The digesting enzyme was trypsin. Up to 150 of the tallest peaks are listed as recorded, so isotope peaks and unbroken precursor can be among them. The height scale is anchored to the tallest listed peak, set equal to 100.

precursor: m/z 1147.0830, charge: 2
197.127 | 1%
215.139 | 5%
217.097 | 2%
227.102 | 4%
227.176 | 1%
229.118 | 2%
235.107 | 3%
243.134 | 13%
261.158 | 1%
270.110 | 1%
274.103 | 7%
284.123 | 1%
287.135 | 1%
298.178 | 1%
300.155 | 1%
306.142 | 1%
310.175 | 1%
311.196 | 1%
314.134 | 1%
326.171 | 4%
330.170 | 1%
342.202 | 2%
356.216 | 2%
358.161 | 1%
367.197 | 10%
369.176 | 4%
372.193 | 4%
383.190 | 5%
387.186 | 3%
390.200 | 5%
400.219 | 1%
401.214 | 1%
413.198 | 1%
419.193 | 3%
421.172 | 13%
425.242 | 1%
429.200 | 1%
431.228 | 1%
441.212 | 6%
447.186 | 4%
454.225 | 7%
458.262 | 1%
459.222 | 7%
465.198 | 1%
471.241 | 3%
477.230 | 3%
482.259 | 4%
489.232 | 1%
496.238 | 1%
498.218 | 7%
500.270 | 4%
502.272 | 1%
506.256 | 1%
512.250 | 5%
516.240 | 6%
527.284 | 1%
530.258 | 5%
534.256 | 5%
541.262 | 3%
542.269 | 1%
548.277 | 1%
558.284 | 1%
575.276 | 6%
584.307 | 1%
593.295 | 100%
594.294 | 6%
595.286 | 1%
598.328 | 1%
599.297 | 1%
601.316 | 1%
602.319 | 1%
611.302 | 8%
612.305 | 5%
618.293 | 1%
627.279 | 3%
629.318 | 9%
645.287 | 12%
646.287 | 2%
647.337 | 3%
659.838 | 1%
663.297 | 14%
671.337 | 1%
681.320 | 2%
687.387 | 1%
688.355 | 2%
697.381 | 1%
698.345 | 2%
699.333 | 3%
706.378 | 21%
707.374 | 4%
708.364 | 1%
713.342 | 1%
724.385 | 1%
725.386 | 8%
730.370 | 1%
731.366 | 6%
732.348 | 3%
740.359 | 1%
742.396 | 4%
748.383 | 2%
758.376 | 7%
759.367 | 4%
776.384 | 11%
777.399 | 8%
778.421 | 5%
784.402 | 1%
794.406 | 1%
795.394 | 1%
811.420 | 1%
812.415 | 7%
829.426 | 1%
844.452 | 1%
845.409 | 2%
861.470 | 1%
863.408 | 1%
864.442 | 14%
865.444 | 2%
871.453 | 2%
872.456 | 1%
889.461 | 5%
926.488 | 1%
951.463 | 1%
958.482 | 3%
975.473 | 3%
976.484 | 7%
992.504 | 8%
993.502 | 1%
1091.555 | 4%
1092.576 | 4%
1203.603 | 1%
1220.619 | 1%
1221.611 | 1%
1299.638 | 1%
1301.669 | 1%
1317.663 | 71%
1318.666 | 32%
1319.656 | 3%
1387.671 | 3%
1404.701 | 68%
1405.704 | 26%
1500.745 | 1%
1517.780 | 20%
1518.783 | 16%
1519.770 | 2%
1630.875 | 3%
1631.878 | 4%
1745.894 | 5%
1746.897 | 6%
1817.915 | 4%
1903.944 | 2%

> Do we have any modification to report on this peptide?
No, none.

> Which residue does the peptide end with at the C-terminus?
K, that is, lysine.

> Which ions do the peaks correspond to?
y2 (310.18); y3 (367.20); y4 (496.24); y5 (593.30); y6 (706.38); y7 (777.40); y8 (864.44); y9 (992.50); y10 (1091.56); y11 (1220.62); y12 (1317.66); y13 (1404.70); y14 (1517.78); y15 (1630.88); y16 (1745.89); y18 (1903.94); b2 (243.13); b3 (390.20); b4 (477.23); b5 (548.28); b6 (663.30); b7 (776.38); b8 (889.46); b9 (976.48); b12 (1301.67); y5-H2O (575.28); y6-H2O (688.36); y9-NH3 (975.47); y11-NH3 (1203.60); y12-H2O (1299.64); y13-NH3 (1387.67); y14-NH3 (1500.75); b3-H2O (372.19); b4-H2O (459.22); b5-H2O (530.26); b6-H2O (645.29); b7-H2O (758.38); b8-H2O (871.45); b9-H2O (958.48); a2 (215.14); a7 (748.38); a8 (861.47); internal FS-H2O (217.10); internal PE (227.10); internal LL (227.18); internal DL (229.12); internal FS (235.11); internal LF (261.16); internal SAD (274.10); internal PEG (284.12); internal QSA (287.14); internal LSP (298.18); internal ADL (300.16); internal FSA (306.14); internal SPE (314.13); internal PEV (326.17); internal DLL (342.20); internal SADL (387.19); internal QSAL (400.22); internal FSAD (421.17); internal PEGY (447.19); internal PEVQS (541.26); internal PEVQS isotope (542.27); y5 isotope (594.29); b6-H2O isotope (646.29); y8 isotope (865.44); b8-H2O isotope (872.46); y9 isotope (993.50); y12 isotope (1318.67); y13 isotope (1405.70); y14 isotope (1518.78); y15 isotope (1631.88); y16 isotope (1746.90)

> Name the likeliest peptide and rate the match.
  ELFSADLLSPEVQSALPEGYK	99%